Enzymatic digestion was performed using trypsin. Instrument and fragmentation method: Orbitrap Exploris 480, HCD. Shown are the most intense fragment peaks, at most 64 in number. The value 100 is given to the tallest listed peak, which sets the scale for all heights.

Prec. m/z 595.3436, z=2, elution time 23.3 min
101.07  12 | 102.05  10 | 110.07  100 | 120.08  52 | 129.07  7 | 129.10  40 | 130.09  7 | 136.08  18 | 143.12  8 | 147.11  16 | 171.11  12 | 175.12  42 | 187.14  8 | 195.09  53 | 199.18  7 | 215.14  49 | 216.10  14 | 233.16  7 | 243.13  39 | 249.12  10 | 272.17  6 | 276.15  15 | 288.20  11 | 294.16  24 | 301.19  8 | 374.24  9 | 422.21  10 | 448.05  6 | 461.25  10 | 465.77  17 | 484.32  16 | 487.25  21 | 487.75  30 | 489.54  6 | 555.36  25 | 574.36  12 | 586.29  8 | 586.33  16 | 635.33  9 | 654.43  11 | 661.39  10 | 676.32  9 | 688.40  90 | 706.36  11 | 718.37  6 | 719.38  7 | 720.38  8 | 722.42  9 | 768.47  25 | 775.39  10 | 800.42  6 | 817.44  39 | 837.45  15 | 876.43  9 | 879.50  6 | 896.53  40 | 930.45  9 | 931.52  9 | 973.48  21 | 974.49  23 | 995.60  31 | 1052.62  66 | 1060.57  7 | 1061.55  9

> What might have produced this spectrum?
HGVQNVAPLVR - very strong, 99%

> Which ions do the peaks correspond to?
imm(Q) (101.07); imm(H) (110.07); y1 (175.12); b2 (195.09); b3-18 (276.15); b3 (294.16); b4 (422.21); y4 (484.32); y5 (555.36); precursor-18^2 (586.33); b6 (635.33); y6 (654.43); b7 (706.36); y7 (768.47); y8-17 (879.50); y8 (896.53); y9 (995.60); y10 (1052.62)

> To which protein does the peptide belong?
ATP/GTP-binding protein (FRZ02_25830, A0ABY3GT32, Streptomyces albidoflavus), residues 439 to 449 (other genes whose proteins hold it: 3).

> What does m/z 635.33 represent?
Ion b6 is the peak at m/z 635.33: the first 6 residues (HGVQNV), charge 1+.

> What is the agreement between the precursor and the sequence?
Taking 595.3436 as the calculated m/z, the error equals -0.1 ppm.